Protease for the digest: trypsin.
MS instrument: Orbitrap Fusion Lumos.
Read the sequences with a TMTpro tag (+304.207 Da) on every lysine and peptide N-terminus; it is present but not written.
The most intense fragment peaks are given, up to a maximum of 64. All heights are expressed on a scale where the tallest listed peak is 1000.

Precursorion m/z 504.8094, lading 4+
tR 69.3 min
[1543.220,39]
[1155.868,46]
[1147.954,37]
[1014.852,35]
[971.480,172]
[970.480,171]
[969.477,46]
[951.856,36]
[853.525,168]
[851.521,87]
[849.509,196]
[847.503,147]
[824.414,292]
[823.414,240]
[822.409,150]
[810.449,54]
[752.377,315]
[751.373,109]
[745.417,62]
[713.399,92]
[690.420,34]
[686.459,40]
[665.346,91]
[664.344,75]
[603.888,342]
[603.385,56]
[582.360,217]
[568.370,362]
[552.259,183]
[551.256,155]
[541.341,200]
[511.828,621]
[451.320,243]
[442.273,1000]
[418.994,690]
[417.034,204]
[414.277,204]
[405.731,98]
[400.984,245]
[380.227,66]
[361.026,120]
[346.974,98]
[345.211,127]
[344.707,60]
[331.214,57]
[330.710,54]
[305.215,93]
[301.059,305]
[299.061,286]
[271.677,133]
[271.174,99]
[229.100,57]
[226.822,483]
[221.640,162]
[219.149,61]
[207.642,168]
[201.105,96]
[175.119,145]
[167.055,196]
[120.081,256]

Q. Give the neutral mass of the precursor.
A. 2015.208 Da, where the mass equals 4 times (m/z − 1.00728).

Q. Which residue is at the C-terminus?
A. That is lysine (K).

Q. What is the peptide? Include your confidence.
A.
- KAVDLAPMMK	0.99

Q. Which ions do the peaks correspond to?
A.
- 305.22: tag ion
- 405.73: y4++
- 451.32: y1
- 511.83: b4++
- 568.37: b5++
- 582.36: y2
- 603.89: b6++
- 713.40: y3
- 810.45: y4
Likely also present: HVFASLFNDR [z=3] - y1 175.12, b2 541.34, y4 551.26, y5 664.34, y6 751.37, y7 822.41, y8 969.48